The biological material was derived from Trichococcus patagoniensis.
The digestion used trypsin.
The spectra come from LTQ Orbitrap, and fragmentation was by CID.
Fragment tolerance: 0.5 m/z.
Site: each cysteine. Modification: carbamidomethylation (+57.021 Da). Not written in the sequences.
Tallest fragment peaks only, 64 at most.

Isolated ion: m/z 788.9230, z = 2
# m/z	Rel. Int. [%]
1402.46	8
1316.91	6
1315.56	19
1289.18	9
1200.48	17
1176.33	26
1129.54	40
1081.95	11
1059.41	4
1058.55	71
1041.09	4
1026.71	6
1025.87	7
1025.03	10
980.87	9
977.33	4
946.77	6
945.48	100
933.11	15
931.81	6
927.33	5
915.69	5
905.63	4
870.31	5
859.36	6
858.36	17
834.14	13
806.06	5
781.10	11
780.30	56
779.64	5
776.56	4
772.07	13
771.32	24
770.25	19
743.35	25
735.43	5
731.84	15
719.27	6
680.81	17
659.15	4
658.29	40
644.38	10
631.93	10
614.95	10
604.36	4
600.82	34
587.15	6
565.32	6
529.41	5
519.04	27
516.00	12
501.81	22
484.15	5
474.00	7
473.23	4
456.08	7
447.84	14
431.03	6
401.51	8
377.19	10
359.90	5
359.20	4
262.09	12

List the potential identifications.
1. NFDAAISDVKDLIR - 99%

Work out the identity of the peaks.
[(516.00, "y4"), (644.38, "y5"), (743.35, "y6"), (858.36, "y7"), (945.48, "y8"), (473.23, "y8^2+"), (1058.55, "y9"), (1129.54, "y10"), (565.32, "y10^2+"), (1200.48, "y11"), (600.82, "y11^2+"), (1315.56, "y12"), (658.29, "y12^2+"), (731.84, "y13^2+"), (262.09, "b2"), (377.19, "b3"), (447.84, "b4"), (519.04, "b5"), (631.93, "b6"), (719.27, "b7"), (834.14, "b8"), (933.11, "b9"), (1176.33, "b11"), (1402.46, "b13"), (927.33, "y8-H2O"), (359.90, "b3-NH3"), (431.03, "b4-NH3"), (614.95, "b6-NH3"), (859.36, "y7 isotope"), (1059.41, "y9 isotope")]

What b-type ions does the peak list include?
b2, b3, b4, b5, b6, b7, b8, b9, b11 and b13.

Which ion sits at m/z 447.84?
The peak at m/z 447.84 is the ion b4, which here means the first 4 residues (NFDA), charge 1+.

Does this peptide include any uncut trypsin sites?
n = 1; after K10.